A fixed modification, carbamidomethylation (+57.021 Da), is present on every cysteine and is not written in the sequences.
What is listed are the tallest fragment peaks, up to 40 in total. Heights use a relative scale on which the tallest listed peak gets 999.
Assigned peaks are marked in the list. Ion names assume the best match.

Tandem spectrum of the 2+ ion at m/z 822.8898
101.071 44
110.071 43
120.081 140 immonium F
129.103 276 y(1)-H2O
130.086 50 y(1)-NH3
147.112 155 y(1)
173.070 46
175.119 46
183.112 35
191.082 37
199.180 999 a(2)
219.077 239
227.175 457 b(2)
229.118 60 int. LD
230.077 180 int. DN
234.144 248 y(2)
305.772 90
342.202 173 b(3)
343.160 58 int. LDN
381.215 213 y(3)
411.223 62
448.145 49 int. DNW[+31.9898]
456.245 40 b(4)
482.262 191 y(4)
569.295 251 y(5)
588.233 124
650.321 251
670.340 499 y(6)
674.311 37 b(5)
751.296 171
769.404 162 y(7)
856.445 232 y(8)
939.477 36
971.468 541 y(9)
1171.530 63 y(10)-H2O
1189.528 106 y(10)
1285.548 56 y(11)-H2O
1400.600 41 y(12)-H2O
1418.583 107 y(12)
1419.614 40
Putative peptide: LLDNW[+31.9898]DSVTSTFSK - 90%
Chemical formula: C72H109N17O27
Calculated mass: 1643.7679 Da
Matched intensity: 81%
Bonds covered: 12 of 13
Observed mass: 1643.765 Da

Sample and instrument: The sample was obtained from Homo sapiens. The study characterises the protein composition of HDL particles isolated from plasma of non-diabetic hemodialysis patients and compares it with HDL from healthy potential kidney donors. Label-free quantification identifies HDL proteins that are more or less abundant in hemodialysis patients. Experimental condition: material: HDL from plasma; clinical group: healthy control (potential kidney donor). Digestion: trypsin. Instrument | Q Exactive.